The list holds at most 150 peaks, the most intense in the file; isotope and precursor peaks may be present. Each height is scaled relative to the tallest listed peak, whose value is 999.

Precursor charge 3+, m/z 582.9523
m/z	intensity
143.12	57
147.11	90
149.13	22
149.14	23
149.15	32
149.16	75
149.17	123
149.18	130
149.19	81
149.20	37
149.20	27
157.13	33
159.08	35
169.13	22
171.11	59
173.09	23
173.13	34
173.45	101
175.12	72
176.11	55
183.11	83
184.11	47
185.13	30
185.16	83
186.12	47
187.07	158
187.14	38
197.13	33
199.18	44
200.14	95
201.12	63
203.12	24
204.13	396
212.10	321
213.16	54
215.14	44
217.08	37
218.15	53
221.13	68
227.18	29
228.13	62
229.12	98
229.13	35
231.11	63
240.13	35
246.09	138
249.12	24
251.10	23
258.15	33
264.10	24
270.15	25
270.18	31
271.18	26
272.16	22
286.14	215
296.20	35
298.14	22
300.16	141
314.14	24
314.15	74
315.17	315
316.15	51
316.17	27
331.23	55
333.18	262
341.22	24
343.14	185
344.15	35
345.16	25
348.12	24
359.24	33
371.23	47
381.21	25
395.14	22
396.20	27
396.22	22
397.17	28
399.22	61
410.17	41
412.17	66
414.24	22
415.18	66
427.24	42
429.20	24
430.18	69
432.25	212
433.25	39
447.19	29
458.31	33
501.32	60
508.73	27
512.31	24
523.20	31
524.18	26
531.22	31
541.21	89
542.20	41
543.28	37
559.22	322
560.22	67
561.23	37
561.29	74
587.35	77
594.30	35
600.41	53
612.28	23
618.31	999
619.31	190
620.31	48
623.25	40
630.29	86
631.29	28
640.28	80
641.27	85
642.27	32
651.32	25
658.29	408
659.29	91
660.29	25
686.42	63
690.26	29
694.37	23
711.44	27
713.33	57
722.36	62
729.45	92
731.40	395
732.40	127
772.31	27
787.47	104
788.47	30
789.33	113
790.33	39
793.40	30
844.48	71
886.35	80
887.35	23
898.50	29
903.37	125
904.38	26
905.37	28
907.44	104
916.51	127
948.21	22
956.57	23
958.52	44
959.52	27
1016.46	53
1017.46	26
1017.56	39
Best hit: PNMSEVMNLIGEVEGK
Confidence: near certain, 99%
Mods: none
Mass error: +1.3 ppm
Intensity explained: 67%
Cleavages seen: 14 of 15
Source protein: Ribose-phosphate pyrophosphokinase (prs, Q8RHM2)
Protein positions: 202-217
Neutral mass: 1745.835 Da
Stretches of unproven order: P1-N2
Identified fragments:
y(6): 618.31
b(6): 658.29
y(2): 204.13
y(7): 731.40
b(5): 559.22
b(2): 212.10
y(3)-H2O: 315.17
y(3): 333.18
int. GEV: 286.14
y(4): 432.25
y(6) isotope: 619.31
b(3): 343.14
int. GE: 187.07
int. IGE: 300.16
int. NM: 246.09
y(7) isotope: 732.40
b(8): 903.37
b(7): 789.33
int. EV: 229.12
int. NL-CO: 200.14
b(6) isotope: 659.29
y(1): 147.11
b(5)-H2O: 541.21
a(6): 630.29
b(6)-NH3: 641.27
b(8)-NH3: 886.35
b(6)-H2O: 640.28
y(5): 561.29
y(8): 844.48
b(4): 430.18
b(5) isotope: 560.22
b(4)-H2O: 412.17
int. GEVE: 415.18
int. EV-CO: 201.12
int. NL: 228.13
int. IGEV: 399.22
int. IG: 171.11
int. IG-CO: 143.12
b(9): 1016.46
y(3)-NH3: 316.15
y(6) 2nd isotope: 620.31
y(2)-H2O: 186.12
a(2): 184.11
y(9): 958.52
int. LI-CO: 199.18
b(5)-NH3: 542.20
y(4) isotope: 433.25
b(7) isotope: 790.33
y(5)-H2O: 543.28
int. SE: 217.08
b(5) 2nd isotope: 561.23
b(3) isotope: 344.15
int. GE-CO: 159.08
b(6)-NH3 isotope: 642.27
a(5): 531.22
int. LI: 227.18
int. MSEV: 447.19
a(6) isotope: 631.29
y(9) isotope: 959.52
y(3)-H2O isotope: 316.17
b(9) isotope: 1017.46
b(8) isotope: 904.38
int. VMN: 345.16
int. NLI: 341.22
int. MSE: 348.12
b(8)-NH3 isotope: 887.35
y(4)-H2O: 414.24

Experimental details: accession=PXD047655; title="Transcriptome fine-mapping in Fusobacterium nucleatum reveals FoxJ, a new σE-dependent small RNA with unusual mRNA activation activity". Derived from Fusobacterium nucleatum subsp. nucleatum ATCC 23726. The sample: strain: ATCC 23726; material: cells; genome: NZ_CP028109.1. Digestion of the proteins employed trypsin. Data were collected with HCD fragmentation on Orbitrap Fusion.